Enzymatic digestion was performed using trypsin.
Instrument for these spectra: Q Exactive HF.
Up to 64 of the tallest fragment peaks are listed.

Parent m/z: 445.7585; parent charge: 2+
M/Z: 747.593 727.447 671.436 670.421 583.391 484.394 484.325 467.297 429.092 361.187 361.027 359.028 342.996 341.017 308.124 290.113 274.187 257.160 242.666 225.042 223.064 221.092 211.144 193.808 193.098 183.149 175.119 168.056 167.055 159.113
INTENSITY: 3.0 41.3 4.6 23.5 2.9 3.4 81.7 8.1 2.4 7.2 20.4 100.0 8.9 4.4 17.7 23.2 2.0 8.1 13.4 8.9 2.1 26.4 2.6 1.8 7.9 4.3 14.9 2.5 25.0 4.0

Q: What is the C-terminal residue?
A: R (arginine).

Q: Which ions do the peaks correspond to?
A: 175.119 = y1 | 183.149 = internal PI-CO | 193.098 = a2 | 211.144 = internal PI | 221.092 = b2 | 242.666 = y4^2 | 257.160 = y2-NH3 | 274.187 = y2 | 290.113 = b3-H2O | 308.124 = b3 | 467.297 = y4-NH3 | 484.325 = y4 | 583.391 = y5 | 670.421 = y6 | 727.447 = y7

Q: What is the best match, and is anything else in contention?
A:
1. YGSVPIVR [very high]

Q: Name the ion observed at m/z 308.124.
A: m/z 308.124: b3, the first 3 residues (YGS), charge 1+.